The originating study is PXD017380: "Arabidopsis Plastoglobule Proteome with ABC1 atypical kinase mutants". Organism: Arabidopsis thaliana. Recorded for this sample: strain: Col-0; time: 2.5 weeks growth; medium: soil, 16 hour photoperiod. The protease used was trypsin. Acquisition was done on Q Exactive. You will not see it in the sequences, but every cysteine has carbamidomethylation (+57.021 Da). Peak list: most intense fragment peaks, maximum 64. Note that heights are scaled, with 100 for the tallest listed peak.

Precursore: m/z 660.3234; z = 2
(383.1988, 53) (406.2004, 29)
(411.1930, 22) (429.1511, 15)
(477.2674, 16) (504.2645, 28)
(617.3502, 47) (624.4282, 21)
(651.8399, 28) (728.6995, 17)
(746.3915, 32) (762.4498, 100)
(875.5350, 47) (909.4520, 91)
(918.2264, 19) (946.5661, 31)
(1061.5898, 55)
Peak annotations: 504.2645 [y4], 617.3502 [y5], 746.3915 [y6], 909.4520 [y7]
Best hit: [Gln->pyro-Glu]-QDAIYELVEEK
Assignment confidence: 90%
PTMs: cyclisation to pyroglutamate on the N-terminus
Theoretical neutral mass: 1318.6293 Da
Precursor error: +2.3 ppm
Intensity explained: 30%
Backbone bonds with an ion: 4 of 10
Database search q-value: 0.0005
Residues the ladder does not order: Q1-I4, V8-K11